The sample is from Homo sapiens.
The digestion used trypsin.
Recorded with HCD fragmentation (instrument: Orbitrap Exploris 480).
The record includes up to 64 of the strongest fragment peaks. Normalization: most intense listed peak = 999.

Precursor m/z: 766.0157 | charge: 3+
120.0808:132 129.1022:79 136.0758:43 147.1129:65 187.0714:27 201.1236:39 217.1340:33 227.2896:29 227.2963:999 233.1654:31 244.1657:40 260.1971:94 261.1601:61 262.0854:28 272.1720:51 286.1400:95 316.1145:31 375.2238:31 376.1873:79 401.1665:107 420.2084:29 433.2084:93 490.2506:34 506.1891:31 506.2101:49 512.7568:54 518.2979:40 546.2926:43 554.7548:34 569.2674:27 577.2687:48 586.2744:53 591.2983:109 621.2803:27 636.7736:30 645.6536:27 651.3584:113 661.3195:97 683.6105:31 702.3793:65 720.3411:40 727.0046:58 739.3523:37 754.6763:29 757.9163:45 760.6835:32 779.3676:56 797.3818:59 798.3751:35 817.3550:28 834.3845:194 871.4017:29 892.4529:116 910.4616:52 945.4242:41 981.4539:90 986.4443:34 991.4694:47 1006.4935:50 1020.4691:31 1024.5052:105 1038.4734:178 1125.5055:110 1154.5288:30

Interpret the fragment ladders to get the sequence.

The precursor's neutral mass is 2295.025 Da, given m/z 766.0157 and charge 3+.

From a start of water plus a proton (19.018), the y ions read from the C-terminal end:
y1 147.1129: +128.0951 = K
y2 260.1971: +113.0842 = L/I
y3 375.2238: +115.0267 = D
y4 490.2506: +115.0268 = D
y5 591.2983: +101.0477 = T
y6 720.3411: +129.0428 = E
y7 834.3845: +114.0434 = N
y8 981.4539: +147.0694 = F
y9 1038.4734: +57.0195 = G
y10 1125.5055: +87.0321 = S
The gap from the last y ion to the whole peptide (MH+) is 1170.53, which corresponds to a gap (residues unknown)

The b-ion series, read from the N-terminus, with a start of 1.007 (one proton):
b 187.0714: +186.0641 = maybe W, or A + D, or E + G; order not shown
b 316.1145: +129.0431 = E
b 569.2674: +253.1529 = maybe P + R; order not shown
b 797.3818: +228.1144 = maybe D + L/I, or E + V; order not shown
b 910.4616: +113.0798 = L/I
b 1024.5052: +114.0436 = N

From b 1024.5052, y 1125.5055 and the neutral mass: 147.03 = M(+15.99)

Together the steps give <186.0641>E<253.1529><228.1144>LNM[Oxidation]SGFNETDDLK, with each open stretch written as its mass. L is written for L/I.

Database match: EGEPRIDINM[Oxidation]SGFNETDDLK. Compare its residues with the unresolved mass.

186.0641: EG, 186.064 by calculation
253.1529: PR, 253.154 by calculation
228.1144: ID, 228.111 by calculation
The peptide's calculated mass is 2295.033 Da.

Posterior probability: 99%
Peak labels: y1 (147.11), y2 (260.20), y3 (375.22), y4 (490.25), y5 (591.30), y6 (720.34), y7 (834.38), y8 (981.45), y9 (1038.47), y10 (1125.51), y11^2+ (636.77), b2 (187.07), b3 (316.11), b5 (569.27), b7 (797.38), b8 (910.46), b9 (1024.51), b9^2+ (512.76), b10^2+ (586.27), y1-H2O (129.10), y7-NH3 (817.36), y9-H2O (1020.47), b7-H2O (779.37), b8-H2O (892.45), b9-H2O (1006.49), b10-H2O^2+ (577.27), b11-NH3^2+ (621.28), NM[Oxidation] internal (262.09), Imm-F (120.08)